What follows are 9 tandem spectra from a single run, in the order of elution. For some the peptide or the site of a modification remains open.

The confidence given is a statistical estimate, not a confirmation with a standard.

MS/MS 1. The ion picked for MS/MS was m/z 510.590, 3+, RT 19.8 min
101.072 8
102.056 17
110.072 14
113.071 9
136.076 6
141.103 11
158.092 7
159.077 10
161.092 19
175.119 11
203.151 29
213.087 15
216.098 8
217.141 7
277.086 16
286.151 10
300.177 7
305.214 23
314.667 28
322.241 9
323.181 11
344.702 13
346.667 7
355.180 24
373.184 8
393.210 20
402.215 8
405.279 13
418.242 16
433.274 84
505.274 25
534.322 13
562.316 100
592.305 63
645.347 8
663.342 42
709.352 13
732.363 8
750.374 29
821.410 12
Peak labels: none made
Plausible peptides: not identified

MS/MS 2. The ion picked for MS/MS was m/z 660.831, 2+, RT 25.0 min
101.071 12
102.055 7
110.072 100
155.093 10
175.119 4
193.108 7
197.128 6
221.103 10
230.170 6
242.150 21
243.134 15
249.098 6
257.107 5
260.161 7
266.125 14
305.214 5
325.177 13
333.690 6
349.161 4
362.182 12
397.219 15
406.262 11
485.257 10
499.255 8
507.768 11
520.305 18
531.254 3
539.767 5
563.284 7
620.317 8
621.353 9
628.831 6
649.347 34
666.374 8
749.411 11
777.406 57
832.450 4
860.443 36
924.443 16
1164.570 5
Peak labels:
101.071: imm Q
102.055: imm E
110.072: imm H
242.150: y2-H2O+
243.134: y2-NH3+
260.161: y2+
266.125: internal-HQ
305.214: tag ion
397.219: y3+
406.262: b1+
520.305: b2+
531.254: b6++
621.353: a3+
628.831: precursor-CH4SO++
649.347: b3+
749.411: a4+
777.406: b4+
860.443: b5-CH4SO+
924.443: b5+
Plausible peptides:
1. (tmtpro)-TNEQM(ox)HQL (confident, 99%)
Share of listed intensity explained: 72%
Backbone bonds with an ion: 6 of 7
Termini: one end was not made by the enzyme
Residues the ladder does not order: Q7-L8

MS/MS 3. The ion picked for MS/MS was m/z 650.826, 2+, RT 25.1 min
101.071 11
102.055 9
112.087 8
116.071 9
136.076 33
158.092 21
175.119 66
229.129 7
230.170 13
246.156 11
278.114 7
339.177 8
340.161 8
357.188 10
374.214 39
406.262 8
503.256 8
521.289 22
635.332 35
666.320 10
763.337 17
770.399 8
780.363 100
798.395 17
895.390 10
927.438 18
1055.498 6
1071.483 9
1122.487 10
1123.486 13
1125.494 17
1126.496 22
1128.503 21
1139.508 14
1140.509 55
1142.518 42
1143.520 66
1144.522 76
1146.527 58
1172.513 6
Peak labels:
101.071: imm Q
102.055: imm E
112.087: imm R-NH3
136.076: imm Y
158.092: y1-NH3+
175.119: y1+
229.129: y2-NH3+
246.156: y2+
278.114: internal-NY
357.188: y3-NH3+
374.214: y3+
406.262: b1+
503.256: y4+
521.289: b2+
635.332: b3+
666.320: y5+
763.337: y6-NH3+
770.399: a4+
780.363: y6+
798.395: b4+
895.390: y7+
927.438: b5+
1055.498: b6+
Plausible peptides:
1. (tmtpro)-TDNYEQAR (confident, 99%)
Share of listed intensity explained: 52%
Backbone bonds with an ion: 7 of 7
Termini: one end was not made by the enzyme
Residues the ladder does not order: none

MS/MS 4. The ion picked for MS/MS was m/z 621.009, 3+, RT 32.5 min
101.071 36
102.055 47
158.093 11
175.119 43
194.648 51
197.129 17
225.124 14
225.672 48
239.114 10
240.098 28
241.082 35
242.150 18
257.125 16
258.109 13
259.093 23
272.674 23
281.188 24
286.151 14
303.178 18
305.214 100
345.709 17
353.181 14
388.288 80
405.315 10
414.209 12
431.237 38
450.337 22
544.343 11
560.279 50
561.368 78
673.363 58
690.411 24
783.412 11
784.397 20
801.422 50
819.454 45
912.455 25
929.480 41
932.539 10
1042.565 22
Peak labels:
101.071: imm Q
102.055: imm E
158.093: y1-NH3+
175.119: y1+
240.098: internal-QE-H2O
241.082: internal-EE-H2O
242.150: internal-LQ
257.125: internal-QQ
258.109: internal-QE
259.093: internal-EE
272.674: b2-NH3++
281.188: b2++
286.151: y2-NH3+
303.178: y2+
305.214: tag ion
345.709: b3++
405.315: a1+
414.209: y3-NH3+
431.237: y3+
544.343: b2-NH3+
560.279: y4+
561.368: b2+
673.363: y5+
690.411: b3+
783.412: y6-H2O+
784.397: y6-NH3+
801.422: y6+
819.454: b4+
912.455: y7-NH3+
929.480: y7+
932.539: b5+
1042.565: y8+
Plausible peptides:
1. (tmtpro)-KQEELQQLEQQR (likely, 75%)
2. K(tmtpro)QEELQQLEQQR (unlikely, 20%)

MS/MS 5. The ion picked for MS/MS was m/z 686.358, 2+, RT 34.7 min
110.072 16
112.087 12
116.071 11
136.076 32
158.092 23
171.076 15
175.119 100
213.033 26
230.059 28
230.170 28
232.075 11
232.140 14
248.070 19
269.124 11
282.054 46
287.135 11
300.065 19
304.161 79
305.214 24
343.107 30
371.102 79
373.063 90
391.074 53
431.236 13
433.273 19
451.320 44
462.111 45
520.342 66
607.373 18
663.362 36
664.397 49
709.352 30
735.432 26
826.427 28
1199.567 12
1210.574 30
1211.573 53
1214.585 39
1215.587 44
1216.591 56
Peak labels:
112.087: imm R-NH3
136.076: imm Y
158.092: y1-NH3+
175.119: y1+
287.135: y2-NH3+
304.161: y2+
305.214: tag ion
433.273: b1+
663.362: b3+
709.352: y5+
826.427: b4+
Plausible peptides:
1. (tmtpro)-QTEYLEER (confident, 99%)
Share of listed intensity explained: 29%
Backbone bonds with an ion: 5 of 7
Termini: one end was not made by the enzyme
Residues the ladder does not order: T2-E3, L5-E6

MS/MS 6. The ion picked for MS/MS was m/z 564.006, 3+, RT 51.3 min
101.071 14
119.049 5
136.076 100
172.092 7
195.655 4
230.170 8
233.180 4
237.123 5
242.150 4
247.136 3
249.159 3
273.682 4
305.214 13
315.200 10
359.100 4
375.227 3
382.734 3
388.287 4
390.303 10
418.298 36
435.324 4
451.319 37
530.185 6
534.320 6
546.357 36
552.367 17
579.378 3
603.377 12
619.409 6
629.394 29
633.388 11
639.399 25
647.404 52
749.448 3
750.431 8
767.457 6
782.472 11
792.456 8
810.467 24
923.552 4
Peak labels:
101.071: imm Q
136.076: imm Y
242.150: internal-LQ
305.214: tag ion
375.227: y4-H2O++
390.303: a1+
418.298: b1+
451.319: y1+
546.357: b2+
552.367: y2+
619.409: a3+
629.394: b3-H2O+
639.399: y3+
647.404: b3+
749.448: y4-H2O+
750.431: y4-NH3+
767.457: y4+
782.472: a4+
792.456: b4-H2O+
810.467: b4+
923.552: b5+
Plausible peptides:
1. (tmtpro)-IQTYLQSTK(tmtpro) (confident, 99%)
Share of listed intensity explained: 81%
Backbone bonds with an ion: 8 of 8
Residues the ladder does not order: none

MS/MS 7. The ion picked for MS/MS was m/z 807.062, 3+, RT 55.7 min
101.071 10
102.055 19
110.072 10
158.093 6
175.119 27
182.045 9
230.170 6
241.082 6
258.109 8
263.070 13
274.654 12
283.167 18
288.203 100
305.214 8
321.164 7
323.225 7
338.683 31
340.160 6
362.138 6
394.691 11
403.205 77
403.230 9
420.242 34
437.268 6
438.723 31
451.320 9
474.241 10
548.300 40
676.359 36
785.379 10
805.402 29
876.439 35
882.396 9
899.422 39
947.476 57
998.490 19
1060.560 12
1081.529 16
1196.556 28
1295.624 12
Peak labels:
101.071: imm Q
102.055: imm E
158.093: y1-NH3+
175.119: y1+
258.109: internal-QE
263.070: internal-DM(ox)
288.203: y2+
305.214: tag ion
362.138: internal-VDM(ox)
403.230: y3+
420.242: b1+
548.300: b2+
676.359: b3+
785.379: y7+
805.402: b4+
876.439: b5+
882.396: y8-NH3+
899.422: y8+
947.476: b6+
998.490: y9+
1060.560: b7+
1081.529: y10-CH4SO+
1196.556: y11-CH4SO+
1295.624: y12-CH4SO+
Plausible peptides:
1. (tmtpro)-DQQEAALVDM(ox)VND(-h2o)GVEDLR (likely, 70%)
2. (tmtpro)-DQQEAALVDM(ox)VNDGVE(-h2o)DLR (unlikely, 10%)

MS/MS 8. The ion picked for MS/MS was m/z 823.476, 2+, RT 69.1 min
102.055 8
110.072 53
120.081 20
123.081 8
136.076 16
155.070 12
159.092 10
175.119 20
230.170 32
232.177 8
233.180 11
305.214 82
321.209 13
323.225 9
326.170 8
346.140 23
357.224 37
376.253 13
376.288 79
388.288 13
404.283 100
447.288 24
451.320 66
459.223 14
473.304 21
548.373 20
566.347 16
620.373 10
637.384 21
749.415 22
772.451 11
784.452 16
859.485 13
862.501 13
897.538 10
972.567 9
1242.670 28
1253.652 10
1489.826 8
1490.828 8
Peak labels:
102.055: imm E
120.081: imm F
305.214: tag ion
346.140: internal-S(-h2o)FE
376.288: a1+
404.283: b1+
451.320: y1+
459.223: internal-S(-h2o)FEL
473.304: b2+
566.347: y2+
620.373: b3+
637.384: y3+
749.415: b4+
784.452: y4+
862.501: b5+
897.538: y5+
1242.670: y8+
Plausible peptides:
1. (tmtpro)-VS(-h2o)FELFADK(tmtpro) (probable, 90%)
Share of listed intensity explained: 60%
Backbone bonds with an ion: 8 of 8
Residues the ladder does not order: none

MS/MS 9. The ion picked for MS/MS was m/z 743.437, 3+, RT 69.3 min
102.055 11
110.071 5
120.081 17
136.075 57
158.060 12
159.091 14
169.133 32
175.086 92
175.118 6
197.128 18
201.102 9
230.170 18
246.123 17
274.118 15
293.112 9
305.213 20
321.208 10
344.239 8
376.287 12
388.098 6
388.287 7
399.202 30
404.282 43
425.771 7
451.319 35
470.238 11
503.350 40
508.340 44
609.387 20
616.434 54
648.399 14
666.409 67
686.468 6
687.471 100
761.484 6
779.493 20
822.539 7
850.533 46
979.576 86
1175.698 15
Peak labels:
136.075: imm Y
305.213: tag ion
376.287: a1+
404.282: b1+
451.319: y1+
503.350: b2+
687.471: b4+
822.539: a5+
850.533: b5+
Plausible peptides:
1. (tmtpro)-VVAIYDYTK(tmtpro)DK(tmtpro) via the M+1 peak (likely, 80%)
2. (tmtpro)-VVIAYDYTK(tmtpro)DK(tmtpro) via the M+1 peak (unlikely, 5%)

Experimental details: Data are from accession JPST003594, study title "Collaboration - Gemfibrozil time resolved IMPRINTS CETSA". The material is from Homo sapiens. Time-resolved IMPRINTS-CETSA (thermal shift proteomics) study of PC3 prostate cancer cells treated with 1 mM gemfibrozil, to find proteins whose thermal stability changes over time after treatment. DMSO control and four treatment times (30 min, 2 h, 6 h, 12 h) in three biological replicates were TMT16-multiplexed per heating temperature and fractionated before LC-MS. Sample details: strain: PC3; fraction: 18. Peptides were generated by digestion with trypsin. Instrument: Q Exactive (fragmentation by HCD).